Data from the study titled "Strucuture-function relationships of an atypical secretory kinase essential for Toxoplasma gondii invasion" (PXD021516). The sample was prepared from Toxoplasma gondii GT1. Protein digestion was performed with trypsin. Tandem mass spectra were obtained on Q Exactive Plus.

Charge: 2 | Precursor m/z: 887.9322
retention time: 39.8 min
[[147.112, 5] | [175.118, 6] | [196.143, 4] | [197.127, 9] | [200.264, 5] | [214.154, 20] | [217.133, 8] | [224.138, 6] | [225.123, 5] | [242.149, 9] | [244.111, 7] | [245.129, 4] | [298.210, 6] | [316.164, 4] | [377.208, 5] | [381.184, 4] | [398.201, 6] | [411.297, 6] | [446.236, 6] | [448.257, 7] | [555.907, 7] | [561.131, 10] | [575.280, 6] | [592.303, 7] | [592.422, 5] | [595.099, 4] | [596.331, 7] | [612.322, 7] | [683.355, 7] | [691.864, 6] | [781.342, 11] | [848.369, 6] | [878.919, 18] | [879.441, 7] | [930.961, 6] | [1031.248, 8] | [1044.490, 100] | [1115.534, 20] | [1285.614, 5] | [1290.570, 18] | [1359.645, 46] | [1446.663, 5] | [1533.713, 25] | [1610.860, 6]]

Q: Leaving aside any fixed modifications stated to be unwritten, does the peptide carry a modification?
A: No.

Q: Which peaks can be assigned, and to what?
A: 175.12 y1 | 446.24 y4 | 575.28 y5 | 848.37 y8 | 1044.49 y10 | 1115.53 y11 | 1359.65 y13 | 1446.66 y14 | 1533.71 y15 | 242.15 b2 | 224.14 b2-H2O | 225.12 b2-NH3 | 398.20 b4-H2O | 214.15 a2 | 878.92 parent-H2O 2+ | 197.13 PV internal | 217.13 PF-CO internal | 245.13 PF internal | 316.16 PFA internal

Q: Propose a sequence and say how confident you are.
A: QLSSPFAPVASDEAEAR (99%)

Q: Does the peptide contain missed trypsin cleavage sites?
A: None present.